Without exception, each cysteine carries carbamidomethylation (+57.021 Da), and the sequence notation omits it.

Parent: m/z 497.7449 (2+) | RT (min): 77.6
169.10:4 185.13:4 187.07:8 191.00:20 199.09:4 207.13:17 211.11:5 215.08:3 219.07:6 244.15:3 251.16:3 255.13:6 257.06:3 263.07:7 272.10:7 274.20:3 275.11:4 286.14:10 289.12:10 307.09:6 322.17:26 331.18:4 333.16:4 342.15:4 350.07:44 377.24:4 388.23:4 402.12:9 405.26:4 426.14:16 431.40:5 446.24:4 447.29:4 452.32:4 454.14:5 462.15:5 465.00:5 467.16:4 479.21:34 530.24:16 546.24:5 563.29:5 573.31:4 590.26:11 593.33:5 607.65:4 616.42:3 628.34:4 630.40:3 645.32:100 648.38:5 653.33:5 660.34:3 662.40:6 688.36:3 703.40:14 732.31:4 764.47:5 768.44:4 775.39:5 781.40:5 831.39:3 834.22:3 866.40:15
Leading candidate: YWDQLNR - very strong
Modifications: none; Intensity explained: 39%; Cleavages seen: 5 of 6; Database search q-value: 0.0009; Order taken from the database: N6-R7
Fragment assignments: 272.10 [y2-NH3], 289.12 [y2], 322.17 [a2], 350.07 [b2], 402.12 [y3], 530.24 [y4], 593.33 [b4], 645.32 [y5], 831.39 [y6]

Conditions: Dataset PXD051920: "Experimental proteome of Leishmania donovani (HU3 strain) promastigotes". The sample derives from Leishmania donovani. Sample conditions: strain: HU3; material: promastigote cells; time: mid-logarithmic growth phase; medium: RPMI with 10% fetal bovine serum and hemin. Digest: trypsin. What were the spectra measured on? LTQ Orbitrap Velos. Expect fragment mass errors of up to 0.5 m/z.